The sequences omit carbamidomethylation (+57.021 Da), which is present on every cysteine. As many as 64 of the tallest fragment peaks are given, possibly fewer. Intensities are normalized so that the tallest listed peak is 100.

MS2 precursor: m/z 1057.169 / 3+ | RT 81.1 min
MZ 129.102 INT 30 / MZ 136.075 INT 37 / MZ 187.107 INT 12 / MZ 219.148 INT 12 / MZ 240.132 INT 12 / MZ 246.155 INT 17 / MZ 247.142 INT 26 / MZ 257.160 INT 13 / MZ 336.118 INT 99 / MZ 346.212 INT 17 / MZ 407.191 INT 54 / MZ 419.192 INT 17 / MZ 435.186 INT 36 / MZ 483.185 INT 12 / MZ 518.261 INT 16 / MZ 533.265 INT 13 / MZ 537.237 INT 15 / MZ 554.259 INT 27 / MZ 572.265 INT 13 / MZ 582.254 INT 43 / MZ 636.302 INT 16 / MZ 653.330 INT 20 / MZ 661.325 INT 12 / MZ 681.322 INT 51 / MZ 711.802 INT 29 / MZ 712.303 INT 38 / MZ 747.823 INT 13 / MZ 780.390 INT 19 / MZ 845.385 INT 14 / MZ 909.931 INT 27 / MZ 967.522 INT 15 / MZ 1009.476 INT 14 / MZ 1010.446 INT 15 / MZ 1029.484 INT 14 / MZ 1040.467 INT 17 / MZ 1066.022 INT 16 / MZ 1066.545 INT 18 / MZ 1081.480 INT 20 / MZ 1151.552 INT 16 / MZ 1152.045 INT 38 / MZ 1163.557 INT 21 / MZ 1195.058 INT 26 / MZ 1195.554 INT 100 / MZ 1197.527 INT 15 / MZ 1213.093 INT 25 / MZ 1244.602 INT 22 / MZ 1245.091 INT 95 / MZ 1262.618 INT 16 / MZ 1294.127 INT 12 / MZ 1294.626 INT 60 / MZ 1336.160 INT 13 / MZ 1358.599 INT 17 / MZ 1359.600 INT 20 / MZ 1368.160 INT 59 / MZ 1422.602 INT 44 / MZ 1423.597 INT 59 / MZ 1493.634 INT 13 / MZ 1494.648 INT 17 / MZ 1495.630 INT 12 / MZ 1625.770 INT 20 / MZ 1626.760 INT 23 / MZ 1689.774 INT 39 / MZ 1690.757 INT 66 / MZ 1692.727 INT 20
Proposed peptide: YGDVFVVSGDLAQ[Deamidated]KPVAPEDAAMM[Oxidation]QSAEAR [tentative, 55%] or YGDVFVVSGDLAQ[Deamidated]KPVAPEDAAM[Oxidation]MQSAEAR [tentative, 40%]
Observed mass: 3168.485 Da
Ion assignments for the first candidate:
136.075,Y immonium
187.107,internal VS
219.148,internal VF-CO
246.155,y(2)
247.142,internal VF
336.118,b(3)
346.212,internal VFV
407.191,a(4)
419.192,internal GDVF
435.186,b(4)
533.265,y(5)
554.259,a(5)
582.254,b(5)
653.330,a(6)
661.325,y(6)
681.322,b(6)
711.802,y(13)(2+)
712.303,y(13)(2+) isotope
780.390,b(7)
845.385,y(16)(2+)
1009.476,y(19)(2+)
1010.446,y(9)
1066.022,y(20)(2+)
1081.480,y(10)
1152.045,y(22)(2+)
1163.557,y(23)-CH4SO(2+)
1195.554,y(23)(2+)
1213.093,y(24)-CH4SO(2+)
1245.091,y(24)(2+)
1262.618,y(25)-CH4SO(2+)
1294.626,y(25)(2+)
1336.160,y(26)-CH4SO(2+)
1358.599,y(13)-CH4SO
1359.600,y(13)-CH4SO isotope
1368.160,y(26)(2+)
1422.602,y(13)
1423.597,y(13) isotope
1493.634,y(14)
1494.648,y(14) isotope
1625.770,y(16)-CH4SO
1626.760,y(16)-CH4SO isotope
1689.774,y(16)

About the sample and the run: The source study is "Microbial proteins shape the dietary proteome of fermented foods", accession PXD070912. Experimental condition: material: tempeh; extract: SDS lysate, S-Trap tryptic peptides. Proteolysis: trypsin. Spectra from Orbitrap Exploris 480, fragmentation method HCD.